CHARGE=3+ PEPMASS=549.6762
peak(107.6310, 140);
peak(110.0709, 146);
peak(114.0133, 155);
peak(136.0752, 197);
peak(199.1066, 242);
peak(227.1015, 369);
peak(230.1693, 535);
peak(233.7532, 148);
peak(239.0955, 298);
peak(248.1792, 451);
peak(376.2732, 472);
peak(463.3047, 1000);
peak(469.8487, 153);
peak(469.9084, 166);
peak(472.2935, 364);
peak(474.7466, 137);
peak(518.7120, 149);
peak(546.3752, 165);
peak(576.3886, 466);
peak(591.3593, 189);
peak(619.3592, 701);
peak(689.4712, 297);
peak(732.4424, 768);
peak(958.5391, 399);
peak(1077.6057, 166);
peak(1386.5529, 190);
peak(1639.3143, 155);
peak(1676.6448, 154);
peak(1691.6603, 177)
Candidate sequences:
- (tmt)-ELFLPELLSK(tmt) | firm, 99%
Theoretical neutral mass: 1646.0060 Da | Share of listed intensity explained: 63% | Cleavages seen: 7 of 9 | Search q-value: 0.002 | Order not fixed by the main ion series: E1-L2, P5-E6
Peak assignments:
mz,ion
199.1066,int. PE-CO
227.1015,int. PE
230.1693,whole tag
376.2732,y1
463.3047,y2
472.2935,b2
576.3886,y3
619.3592,b3
689.4712,y4
732.4424,b4
958.5391,b6

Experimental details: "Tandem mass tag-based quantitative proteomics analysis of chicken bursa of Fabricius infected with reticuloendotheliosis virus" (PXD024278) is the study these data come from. This one is from Gallus gallus. Sample details: strain: specific-pathogen-free chicken; material: bursa of Fabricius; fraction: 8. Proteins were subjected to digestion with trypsin. MS instrument: Q Exactive Plus | fragmentation: HCD.